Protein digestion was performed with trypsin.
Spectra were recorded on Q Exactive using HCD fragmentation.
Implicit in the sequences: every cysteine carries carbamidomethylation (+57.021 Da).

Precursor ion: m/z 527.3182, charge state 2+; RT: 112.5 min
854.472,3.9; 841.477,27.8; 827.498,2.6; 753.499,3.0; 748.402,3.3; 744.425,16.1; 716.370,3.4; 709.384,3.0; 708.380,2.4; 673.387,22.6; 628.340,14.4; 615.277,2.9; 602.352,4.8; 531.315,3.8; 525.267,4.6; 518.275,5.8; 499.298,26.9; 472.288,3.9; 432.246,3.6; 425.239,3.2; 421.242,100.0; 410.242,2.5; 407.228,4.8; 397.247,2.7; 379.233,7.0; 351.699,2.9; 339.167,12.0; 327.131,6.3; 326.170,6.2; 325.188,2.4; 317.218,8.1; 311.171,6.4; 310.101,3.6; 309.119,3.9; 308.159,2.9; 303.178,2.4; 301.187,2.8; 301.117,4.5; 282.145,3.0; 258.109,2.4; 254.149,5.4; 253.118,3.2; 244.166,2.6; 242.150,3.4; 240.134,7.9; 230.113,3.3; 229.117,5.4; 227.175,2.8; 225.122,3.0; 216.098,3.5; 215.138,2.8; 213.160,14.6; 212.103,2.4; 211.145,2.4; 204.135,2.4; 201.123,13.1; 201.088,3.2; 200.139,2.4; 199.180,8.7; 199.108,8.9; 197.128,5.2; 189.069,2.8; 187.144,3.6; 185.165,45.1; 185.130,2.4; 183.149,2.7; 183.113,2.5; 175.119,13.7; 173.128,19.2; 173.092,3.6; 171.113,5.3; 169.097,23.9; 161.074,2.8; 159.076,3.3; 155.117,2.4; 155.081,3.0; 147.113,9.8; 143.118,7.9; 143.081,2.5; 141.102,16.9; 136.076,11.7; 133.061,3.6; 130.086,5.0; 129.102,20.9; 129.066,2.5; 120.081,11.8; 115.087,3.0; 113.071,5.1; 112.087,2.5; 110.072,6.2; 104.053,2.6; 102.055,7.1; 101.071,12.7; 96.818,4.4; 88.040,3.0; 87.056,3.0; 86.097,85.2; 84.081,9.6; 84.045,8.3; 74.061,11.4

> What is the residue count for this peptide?
It has 11 residues.

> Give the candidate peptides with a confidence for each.
VIPAAAVDGLK, probability 0.99

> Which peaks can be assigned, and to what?
immonium K-NH3 84.081
immonium L/I 86.097
immonium D 88.040
AA-CO internal 115.087
y1-H2O 129.102
y1-NH3 130.086
PA-CO internal 141.102
AA internal 143.081
AV-CO internal 143.118
y1 147.113
PA internal 169.097
AV internal 171.113
IP-CO internal 183.149
a2 185.165
IP internal 211.145
b2 213.160
PAA internal 240.134
AAV internal 242.150
PAAA internal 311.171
y3 317.218
PAAAV internal 410.242
y9(2+) 421.242
y4 432.246
PAAAVD internal 525.267
y5 531.315
y6 602.352
y7 673.387
y8 744.425
y9 841.477

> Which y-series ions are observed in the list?
y1, y3, y4, y5, y6, y7, y8 and y9.

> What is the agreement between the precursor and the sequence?
Theoretical m/z = 527.3188, thus error = -1.1 ppm.